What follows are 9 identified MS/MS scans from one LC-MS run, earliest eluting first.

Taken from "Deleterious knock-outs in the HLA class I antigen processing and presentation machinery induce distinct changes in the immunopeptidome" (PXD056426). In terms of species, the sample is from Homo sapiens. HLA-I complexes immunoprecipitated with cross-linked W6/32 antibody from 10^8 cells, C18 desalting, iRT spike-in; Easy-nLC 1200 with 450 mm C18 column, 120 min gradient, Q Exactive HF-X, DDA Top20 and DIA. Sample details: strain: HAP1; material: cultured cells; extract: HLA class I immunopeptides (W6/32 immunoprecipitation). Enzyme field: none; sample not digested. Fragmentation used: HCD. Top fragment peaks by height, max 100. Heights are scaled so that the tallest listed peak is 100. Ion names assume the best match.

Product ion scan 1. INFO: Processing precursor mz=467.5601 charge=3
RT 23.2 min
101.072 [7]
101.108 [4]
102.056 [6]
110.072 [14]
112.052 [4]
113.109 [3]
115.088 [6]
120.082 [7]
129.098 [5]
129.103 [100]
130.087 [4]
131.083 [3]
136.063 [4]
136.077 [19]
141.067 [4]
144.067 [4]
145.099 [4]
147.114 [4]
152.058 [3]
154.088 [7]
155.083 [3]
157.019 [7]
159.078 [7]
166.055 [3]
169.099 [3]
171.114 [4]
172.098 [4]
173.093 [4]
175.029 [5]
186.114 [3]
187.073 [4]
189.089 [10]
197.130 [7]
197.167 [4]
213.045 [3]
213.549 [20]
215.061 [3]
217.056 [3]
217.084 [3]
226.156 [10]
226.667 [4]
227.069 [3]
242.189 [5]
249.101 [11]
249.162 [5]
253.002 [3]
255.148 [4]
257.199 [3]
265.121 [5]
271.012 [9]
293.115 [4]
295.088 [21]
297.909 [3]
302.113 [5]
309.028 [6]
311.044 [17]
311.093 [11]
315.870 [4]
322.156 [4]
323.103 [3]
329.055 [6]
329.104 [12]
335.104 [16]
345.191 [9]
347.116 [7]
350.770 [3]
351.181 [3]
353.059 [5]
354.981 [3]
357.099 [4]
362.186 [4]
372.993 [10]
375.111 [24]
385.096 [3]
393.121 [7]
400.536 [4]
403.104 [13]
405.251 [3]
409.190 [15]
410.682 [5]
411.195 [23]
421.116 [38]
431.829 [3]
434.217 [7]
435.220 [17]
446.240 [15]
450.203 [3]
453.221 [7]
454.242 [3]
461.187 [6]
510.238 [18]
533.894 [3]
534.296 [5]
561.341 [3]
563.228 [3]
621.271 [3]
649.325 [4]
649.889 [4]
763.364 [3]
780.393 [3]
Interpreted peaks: 166.055: y1 +M[Oxidation], 322.156: y2 +R, 409.190: y3 +S, 510.238: y4 +T, 242.189: b2 +KL, 405.251: b3 +Y, 534.296: b4 +E, 649.325: b5 +D, 763.364: b6 +N, 345.191: y3-CH4SO, 446.240: y4-CH4SO, 621.271: y5-NH3, 101.108: a1, 101.072: immonium Q, 102.056: immonium E, 136.077: immonium Y
Putative peptide: KLYEDNQTSRM[Oxidation]
Chance of being right: 90%

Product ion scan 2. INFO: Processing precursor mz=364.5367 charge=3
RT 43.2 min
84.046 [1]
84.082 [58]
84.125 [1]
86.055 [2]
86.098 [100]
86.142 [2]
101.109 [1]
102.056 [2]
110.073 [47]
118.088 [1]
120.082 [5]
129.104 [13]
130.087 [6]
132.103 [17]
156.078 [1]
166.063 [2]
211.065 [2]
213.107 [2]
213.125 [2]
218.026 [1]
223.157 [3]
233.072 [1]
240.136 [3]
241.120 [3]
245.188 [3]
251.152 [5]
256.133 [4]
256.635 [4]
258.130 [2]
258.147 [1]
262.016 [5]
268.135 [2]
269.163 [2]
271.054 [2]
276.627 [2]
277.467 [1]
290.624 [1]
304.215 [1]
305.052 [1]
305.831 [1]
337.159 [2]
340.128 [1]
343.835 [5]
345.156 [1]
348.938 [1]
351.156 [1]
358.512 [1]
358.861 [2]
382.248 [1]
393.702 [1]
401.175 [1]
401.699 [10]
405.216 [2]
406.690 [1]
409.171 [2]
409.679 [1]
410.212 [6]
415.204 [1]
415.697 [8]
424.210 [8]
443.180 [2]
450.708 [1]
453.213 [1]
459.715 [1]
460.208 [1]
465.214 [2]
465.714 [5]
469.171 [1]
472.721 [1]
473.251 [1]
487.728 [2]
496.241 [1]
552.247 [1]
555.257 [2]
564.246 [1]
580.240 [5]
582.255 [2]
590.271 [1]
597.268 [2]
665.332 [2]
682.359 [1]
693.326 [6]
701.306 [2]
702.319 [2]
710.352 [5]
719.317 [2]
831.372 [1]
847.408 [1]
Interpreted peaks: 132.103: y1 +I, 245.188: y2 +I, 382.248: y3 +H, 258.147: b2 +KE, 460.208: b4 +SD, 597.268: b5 +H, 710.352: b6 +I, 847.408: b7 +H, 424.210: b7++, 473.251: y8-H2O++, 240.136: b2-H2O, 241.120: b2-NH3, 443.180: b4-NH3, 580.240: b5-NH3, 290.624: b5-NH3++, 693.326: b6-NH3, 415.204: b7-H2O++, 415.697: b7-NH3++, 101.109: a1, 682.359: a6, 358.861: precursor-NH3+++, 223.157: int HI-CO, 251.152: int HI, 340.128: int SDH, 453.213: int SDHI, 469.171: int ESDH, 84.046: immonium E-H2O, 84.082: immonium K-NH3, 86.098: immonium L/I, 102.056: immonium E, 110.073: immonium H
Putative peptide: KESDHIHII
Chance of being right: 99%

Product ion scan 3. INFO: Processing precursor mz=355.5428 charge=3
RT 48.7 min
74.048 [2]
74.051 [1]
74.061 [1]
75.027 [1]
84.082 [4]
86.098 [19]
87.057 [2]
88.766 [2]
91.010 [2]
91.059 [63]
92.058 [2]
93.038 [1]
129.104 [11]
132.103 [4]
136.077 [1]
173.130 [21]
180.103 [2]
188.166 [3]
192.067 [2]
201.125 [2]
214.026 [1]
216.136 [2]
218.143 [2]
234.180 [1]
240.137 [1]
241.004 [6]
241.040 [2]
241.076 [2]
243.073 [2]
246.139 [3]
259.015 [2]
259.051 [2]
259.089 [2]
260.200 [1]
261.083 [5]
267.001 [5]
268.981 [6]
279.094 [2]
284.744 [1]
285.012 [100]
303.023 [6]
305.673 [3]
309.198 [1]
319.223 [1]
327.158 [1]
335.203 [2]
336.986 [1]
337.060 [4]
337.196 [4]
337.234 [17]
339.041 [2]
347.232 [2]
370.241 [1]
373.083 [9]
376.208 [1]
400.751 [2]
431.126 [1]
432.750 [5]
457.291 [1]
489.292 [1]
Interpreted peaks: 132.103: y1 +L, 260.200: y2 +K, 347.232: y3 +S, 432.750: y7++, 489.292: y8++ +L, 201.125: b2 +SL, 400.751: y7-CH4SO++, 457.291: y8-CH4SO++, 173.130: a2, 84.082: immonium K-NH3, 86.098: immonium L/I
Putative peptide: SLM[Oxidation]EKISKL
Chance of being right: 99%

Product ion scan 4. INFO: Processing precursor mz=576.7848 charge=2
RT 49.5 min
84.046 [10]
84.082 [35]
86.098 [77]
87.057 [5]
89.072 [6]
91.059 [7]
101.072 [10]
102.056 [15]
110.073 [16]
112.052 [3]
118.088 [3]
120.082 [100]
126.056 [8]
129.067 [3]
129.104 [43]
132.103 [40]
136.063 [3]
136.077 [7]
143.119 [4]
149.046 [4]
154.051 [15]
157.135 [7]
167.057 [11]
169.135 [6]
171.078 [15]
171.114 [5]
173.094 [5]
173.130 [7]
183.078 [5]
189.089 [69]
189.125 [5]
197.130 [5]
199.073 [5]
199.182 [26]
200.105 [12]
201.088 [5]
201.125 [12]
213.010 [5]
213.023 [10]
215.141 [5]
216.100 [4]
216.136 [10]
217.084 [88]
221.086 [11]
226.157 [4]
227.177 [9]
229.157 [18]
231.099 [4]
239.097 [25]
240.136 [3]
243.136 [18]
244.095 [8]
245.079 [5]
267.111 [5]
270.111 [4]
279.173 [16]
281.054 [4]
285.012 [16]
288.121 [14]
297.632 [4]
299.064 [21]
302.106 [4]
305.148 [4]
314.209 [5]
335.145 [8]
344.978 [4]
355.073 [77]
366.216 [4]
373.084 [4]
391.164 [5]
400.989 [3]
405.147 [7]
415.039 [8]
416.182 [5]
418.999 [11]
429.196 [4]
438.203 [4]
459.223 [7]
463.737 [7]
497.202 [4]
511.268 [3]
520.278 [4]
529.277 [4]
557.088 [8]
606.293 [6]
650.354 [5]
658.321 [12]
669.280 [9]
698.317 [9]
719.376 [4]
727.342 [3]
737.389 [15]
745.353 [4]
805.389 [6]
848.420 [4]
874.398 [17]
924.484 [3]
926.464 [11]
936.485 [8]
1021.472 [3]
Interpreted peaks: 132.103: y1 +L, 279.173: y2 +F, 650.354: y5 +KNE, 737.389: y6 +S, 936.485: y8 +AQ, 217.084: b2 +SE, 288.121: b3 +A, 416.182: b4 +Q, 745.353: b7 +SKN, 874.398: b8 +E, 1021.472: b9 +F, 719.376: y6-H2O, 848.420: y7-NH3, 199.073: b2-H2O, 270.111: b3-H2O, 727.342: b7-H2O, 189.089: a2, 391.164: int NEF, 459.223: int SKNE, 84.046: immonium E-H2O, 84.082: immonium K-NH3, 86.098: immonium L/I, 87.057: immonium N, 101.072: immonium Q, 102.056: immonium E, 120.082: immonium F
Putative peptide: SEAQSKNEFL
Chance of being right: 99%

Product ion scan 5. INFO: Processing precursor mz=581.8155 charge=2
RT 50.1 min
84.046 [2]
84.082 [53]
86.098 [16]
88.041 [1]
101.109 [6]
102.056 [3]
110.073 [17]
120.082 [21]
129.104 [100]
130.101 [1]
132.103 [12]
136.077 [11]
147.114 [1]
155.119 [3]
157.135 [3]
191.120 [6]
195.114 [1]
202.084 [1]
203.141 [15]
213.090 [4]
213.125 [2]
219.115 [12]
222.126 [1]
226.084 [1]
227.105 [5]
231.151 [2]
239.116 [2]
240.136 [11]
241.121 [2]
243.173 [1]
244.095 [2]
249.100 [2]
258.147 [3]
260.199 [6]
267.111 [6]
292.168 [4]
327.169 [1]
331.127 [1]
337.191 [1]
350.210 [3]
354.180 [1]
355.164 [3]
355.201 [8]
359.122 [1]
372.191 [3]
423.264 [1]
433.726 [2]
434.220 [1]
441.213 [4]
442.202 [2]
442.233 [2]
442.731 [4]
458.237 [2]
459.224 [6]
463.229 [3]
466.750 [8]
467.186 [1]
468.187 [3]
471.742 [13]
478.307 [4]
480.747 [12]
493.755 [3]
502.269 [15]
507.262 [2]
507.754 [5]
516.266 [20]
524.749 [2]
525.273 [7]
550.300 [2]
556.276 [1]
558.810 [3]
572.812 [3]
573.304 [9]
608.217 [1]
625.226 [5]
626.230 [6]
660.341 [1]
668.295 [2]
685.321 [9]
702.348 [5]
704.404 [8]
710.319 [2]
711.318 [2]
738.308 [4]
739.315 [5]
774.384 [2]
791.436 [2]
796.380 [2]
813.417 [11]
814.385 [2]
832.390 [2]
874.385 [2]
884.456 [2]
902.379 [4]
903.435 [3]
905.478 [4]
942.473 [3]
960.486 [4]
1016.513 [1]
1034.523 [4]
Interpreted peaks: 132.103: y1 +L, 203.141: y2 +A, 350.210: y3 +F, 478.307: y4 +K, 704.404: y6 +PE, 791.436: y7 +S, 905.478: y8 +N, 1034.523: y9 +E, 258.147: b2 +KE, 372.191: b3 +N, 459.224: b4 +S, 556.276: b5 +P, 685.321: b6 +E, 813.417: b7 +K, 960.486: b8 +F, 480.747: b8++, 516.266: b9++ +A, 1016.513: y9-H2O, 240.136: b2-H2O, 241.121: b2-NH3, 354.180: b3-H2O, 355.164: b3-NH3, 441.213: b4-H2O, 668.295: b6-NH3, 942.473: b8-H2O, 471.742: b8-H2O++, 507.262: b9-H2O++, 507.754: b9-NH3++, 101.109: a1, 572.812: precursor-H2O++, 573.304: precursor-NH3++, 331.127: int ENS, 337.191: int PEK-H2O, 355.201: int PEK, 442.233: int SPEK, 502.269: int PEKF, 84.046: immonium E-H2O, 84.082: immonium K-NH3, 86.098: immonium L/I, 102.056: immonium E, 120.082: immonium F
Putative peptide: KENSPEKFAL
Chance of being right: 99%

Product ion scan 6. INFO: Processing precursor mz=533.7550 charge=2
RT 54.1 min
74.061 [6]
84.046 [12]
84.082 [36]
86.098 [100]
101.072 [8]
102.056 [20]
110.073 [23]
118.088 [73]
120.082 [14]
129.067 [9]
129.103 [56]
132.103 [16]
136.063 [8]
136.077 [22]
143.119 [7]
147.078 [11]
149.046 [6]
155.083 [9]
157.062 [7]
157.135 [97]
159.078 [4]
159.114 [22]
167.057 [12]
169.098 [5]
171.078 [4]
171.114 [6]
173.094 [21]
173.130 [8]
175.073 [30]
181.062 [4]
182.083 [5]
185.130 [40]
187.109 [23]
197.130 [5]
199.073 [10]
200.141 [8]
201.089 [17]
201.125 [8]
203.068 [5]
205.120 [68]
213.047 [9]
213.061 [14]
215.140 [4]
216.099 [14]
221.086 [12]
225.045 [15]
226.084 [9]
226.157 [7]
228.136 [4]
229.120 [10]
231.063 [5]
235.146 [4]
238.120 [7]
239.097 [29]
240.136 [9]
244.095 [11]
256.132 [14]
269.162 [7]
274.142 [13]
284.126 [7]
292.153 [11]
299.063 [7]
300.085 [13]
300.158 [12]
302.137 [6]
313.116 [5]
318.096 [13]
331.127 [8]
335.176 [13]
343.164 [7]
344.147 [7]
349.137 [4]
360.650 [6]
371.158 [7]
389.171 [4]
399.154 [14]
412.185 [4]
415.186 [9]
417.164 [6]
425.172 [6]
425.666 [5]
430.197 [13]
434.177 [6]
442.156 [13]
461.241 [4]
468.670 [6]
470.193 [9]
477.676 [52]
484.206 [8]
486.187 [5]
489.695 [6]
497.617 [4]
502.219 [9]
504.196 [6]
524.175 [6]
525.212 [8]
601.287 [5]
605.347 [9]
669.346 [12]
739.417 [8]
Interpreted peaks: 118.088: y1 +V, 205.120: y2 +S, 292.153: y3 +S, 185.130: b2 +AL, 300.158: b3 +D, 415.186: b4 +D, 502.219: b5 +S, 601.287: b6 +V, 187.109: y2-H2O, 274.142: y3-H2O, 484.206: b5-H2O, 157.135: a2, 284.126: int DSV-H2O, 300.085: int DDS-H2O, 302.137: int DSV, 318.096: int DDS, 344.147: int LDD, 349.137: int SSSS, 389.171: int DSVS, 417.164: int DDSV, 86.098: immonium L/I
Putative peptide: ALDDSVSSSSV
Chance of being right: 99%

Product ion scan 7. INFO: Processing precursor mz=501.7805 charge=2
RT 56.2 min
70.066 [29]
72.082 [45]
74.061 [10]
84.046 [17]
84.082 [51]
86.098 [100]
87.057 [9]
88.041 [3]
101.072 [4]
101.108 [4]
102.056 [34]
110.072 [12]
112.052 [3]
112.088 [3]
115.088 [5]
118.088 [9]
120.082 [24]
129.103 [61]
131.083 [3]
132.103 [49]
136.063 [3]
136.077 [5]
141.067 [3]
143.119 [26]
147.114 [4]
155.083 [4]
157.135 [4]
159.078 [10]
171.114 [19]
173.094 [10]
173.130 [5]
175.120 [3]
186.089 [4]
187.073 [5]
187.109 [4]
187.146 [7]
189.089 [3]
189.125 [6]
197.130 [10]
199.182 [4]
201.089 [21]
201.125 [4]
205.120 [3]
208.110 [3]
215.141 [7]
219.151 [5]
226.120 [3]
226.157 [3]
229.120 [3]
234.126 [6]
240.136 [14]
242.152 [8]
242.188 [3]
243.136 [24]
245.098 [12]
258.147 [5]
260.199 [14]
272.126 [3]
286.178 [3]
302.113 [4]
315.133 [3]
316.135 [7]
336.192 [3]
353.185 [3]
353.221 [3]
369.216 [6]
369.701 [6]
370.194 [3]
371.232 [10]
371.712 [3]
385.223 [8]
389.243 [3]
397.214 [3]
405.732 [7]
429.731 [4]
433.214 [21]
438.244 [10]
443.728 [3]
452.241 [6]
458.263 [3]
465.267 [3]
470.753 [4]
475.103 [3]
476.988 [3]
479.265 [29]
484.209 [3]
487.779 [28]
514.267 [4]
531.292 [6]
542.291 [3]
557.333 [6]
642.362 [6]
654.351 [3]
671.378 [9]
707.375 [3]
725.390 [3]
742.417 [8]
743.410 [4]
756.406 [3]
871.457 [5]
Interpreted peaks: 132.103: y1 +L, 242.188: b2 +KL, 371.232: b3 +E, 458.263: b4 +S, 557.333: b5 +V, 671.378: b6 +N, 336.192: b6++, 742.417: b7 +A, 371.712: b7++, 871.457: b8 +E, 243.136: y2-H2O, 353.221: b3-H2O, 654.351: b6-NH3, 725.390: b7-NH3, 101.108: a1, 315.133: int NAE, 72.082: immonium V, 84.046: immonium E-H2O, 84.082: immonium K-NH3, 86.098: immonium L/I, 87.057: immonium N, 102.056: immonium E, 743.410: b7 isotope
Putative peptide: KLESVNAEL
Chance of being right: 99%

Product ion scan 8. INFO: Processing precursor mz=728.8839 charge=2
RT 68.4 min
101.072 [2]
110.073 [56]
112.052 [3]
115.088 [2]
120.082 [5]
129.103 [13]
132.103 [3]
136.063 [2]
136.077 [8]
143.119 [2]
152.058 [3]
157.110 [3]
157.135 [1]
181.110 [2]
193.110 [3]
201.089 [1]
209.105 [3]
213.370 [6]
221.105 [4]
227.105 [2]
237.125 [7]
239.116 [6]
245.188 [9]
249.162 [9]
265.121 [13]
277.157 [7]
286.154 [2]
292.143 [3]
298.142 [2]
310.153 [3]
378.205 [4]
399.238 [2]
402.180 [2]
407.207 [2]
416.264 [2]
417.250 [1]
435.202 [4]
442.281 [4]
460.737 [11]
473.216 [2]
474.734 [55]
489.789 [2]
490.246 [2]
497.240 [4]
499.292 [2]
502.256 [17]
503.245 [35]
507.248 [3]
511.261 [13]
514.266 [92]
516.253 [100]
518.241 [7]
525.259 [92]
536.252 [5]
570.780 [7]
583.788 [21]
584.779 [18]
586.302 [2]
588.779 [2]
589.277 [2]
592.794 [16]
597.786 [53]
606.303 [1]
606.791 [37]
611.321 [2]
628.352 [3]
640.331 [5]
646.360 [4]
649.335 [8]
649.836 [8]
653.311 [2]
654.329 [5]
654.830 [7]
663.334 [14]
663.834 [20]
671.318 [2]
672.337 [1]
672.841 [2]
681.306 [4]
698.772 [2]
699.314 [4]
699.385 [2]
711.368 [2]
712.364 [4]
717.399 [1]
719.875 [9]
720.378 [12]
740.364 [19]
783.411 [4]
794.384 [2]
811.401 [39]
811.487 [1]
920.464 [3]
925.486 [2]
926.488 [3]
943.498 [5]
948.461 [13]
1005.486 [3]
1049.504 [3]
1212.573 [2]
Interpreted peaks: 132.103: y1 +L, 245.188: y2 +I, 646.360: y5 +HTY, 717.399: y6 +A, 943.498: y8 +PE, 586.302: y10++ +LD, 286.154: b2 +RE, 399.238: b3 +L, 514.266: b4 +D, 611.321: b5 +P, 740.364: b6 +E, 811.401: b7 +A, 948.461: b8 +H, 474.734: b8++, 1049.504: b9 +T, 525.259: b9++, 1212.573: b10 +Y, 606.791: b10++, 663.334: b11++ +I, 628.352: y5-H2O, 699.385: y6-H2O, 925.486: y8-H2O, 497.240: b4-NH3, 516.253: b9-H2O++, 597.786: b10-H2O++, 654.329: b11-H2O++, 712.364: a6, 783.411: a7, 920.464: a8, 719.875: precursor-H2O++, 181.110: int AH-CO, 201.089: int EA, 209.105: int AH, 221.105: int HT-H2O, 227.105: int PE, 237.125: int TY-CO, 239.116: int HT, 249.162: int YI-CO, 265.121: int TY, 277.157: int YI, 292.143: int AHT-H2O, 298.142: int PEA, 310.153: int AHT, 378.205: int TYI, 402.180: int HTY, 435.202: int PEAH, 473.216: int AHTY, 536.252: int PEAHT, 699.314: int PEAHTY, 110.073: immonium H, 136.077: immonium Y, 654.830: b11-H2O++ isotope, 663.834: b11++ isotope, 720.378: precursor-H2O++ isotope
Putative peptide: RELDPEAHTYIL
Chance of being right: 99%

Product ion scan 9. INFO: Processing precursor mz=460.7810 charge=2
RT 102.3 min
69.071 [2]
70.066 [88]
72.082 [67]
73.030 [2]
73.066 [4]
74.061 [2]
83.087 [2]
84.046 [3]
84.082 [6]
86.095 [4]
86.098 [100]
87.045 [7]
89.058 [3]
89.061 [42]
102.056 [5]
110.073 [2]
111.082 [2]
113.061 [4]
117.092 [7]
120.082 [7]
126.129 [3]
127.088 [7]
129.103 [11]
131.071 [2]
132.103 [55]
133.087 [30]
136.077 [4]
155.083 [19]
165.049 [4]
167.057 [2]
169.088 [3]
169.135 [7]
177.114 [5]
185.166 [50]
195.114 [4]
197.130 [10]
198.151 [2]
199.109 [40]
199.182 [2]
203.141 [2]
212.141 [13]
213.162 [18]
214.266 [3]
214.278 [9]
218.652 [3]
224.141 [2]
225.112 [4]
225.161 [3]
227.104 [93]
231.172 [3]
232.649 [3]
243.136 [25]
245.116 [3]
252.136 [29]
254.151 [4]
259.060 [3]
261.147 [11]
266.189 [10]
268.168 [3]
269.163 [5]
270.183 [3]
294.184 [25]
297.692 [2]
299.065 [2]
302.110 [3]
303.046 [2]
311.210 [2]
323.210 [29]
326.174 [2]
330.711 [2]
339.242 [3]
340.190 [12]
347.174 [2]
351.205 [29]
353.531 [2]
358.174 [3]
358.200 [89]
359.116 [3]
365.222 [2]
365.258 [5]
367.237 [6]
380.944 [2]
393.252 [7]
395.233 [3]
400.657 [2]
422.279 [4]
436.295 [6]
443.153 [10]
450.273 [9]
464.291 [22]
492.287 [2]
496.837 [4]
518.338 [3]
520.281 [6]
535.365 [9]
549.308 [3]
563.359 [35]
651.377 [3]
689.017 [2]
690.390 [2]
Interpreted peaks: 132.103: y1 +I, 261.147: y2 +E, 358.200: y3 +P, 651.377: y6 +PPV, 213.162: b2 +VL, 270.183: b3 +G, 367.237: b4 +P, 464.291: b5 +P, 563.359: b6 +V, 243.136: y2-H2O, 340.190: y3-H2O, 690.390: y7-H2O, 185.166: a2, 339.242: a4, 436.295: a5, 535.365: a6, 127.088: int GP-CO, 155.083: int GP, 169.135: int PV-CO, 195.114: int PP, 197.130: int PV, 199.109: int PE-CO, 227.104: int PE, 252.136: int GPP, 268.168: int LGP, 294.184: int PPV, 326.174: int VPE, 351.205: int GPPV, 365.222: int LGPP, 520.281: int PPVPE, 70.066: immonium P, 72.082: immonium V, 84.046: immonium E-H2O, 86.098: immonium L/I, 102.056: immonium E
Putative peptide: VLGPPVPEI
Chance of being right: 99%